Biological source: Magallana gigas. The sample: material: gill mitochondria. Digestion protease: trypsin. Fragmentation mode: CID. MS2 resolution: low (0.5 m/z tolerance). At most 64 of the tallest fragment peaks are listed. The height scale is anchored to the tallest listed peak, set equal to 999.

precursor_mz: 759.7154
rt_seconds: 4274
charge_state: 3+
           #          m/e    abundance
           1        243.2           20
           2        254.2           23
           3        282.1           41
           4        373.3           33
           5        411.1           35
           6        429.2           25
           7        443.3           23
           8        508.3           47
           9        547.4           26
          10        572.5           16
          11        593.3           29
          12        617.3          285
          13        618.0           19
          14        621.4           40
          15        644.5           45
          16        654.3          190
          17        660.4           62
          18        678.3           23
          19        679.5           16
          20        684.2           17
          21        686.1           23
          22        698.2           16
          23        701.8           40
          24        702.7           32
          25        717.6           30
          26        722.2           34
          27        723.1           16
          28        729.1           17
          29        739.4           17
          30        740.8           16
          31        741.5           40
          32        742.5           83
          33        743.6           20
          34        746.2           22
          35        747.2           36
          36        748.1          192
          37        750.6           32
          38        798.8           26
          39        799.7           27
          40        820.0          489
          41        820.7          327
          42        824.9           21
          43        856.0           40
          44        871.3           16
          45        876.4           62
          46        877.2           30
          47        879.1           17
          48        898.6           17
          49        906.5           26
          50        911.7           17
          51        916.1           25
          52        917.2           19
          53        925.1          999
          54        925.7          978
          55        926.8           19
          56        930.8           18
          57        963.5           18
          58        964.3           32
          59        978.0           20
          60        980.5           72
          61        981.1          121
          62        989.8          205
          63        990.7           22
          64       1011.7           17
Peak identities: [(443.3, "y3 +HMR"), (820.0, "y13^2"), (876.4, "y14^2 +L"), (925.1, "y15^2 +P"), (617.3, "y15^3"), (989.8, "y16^2 +E"), (429.2, "b4"), (282.1, "b3-H2O"), (411.1, "b4-H2O"), (508.3, "b5-H2O")]
Call: EGIEPLPVEDVNKVWEHMR - 90%
PTMs: none
Elemental formula: C101H157N27O31S
Error: -0.7 ppm
Matched intensity: 41%
Bonds covered: 5 of 18
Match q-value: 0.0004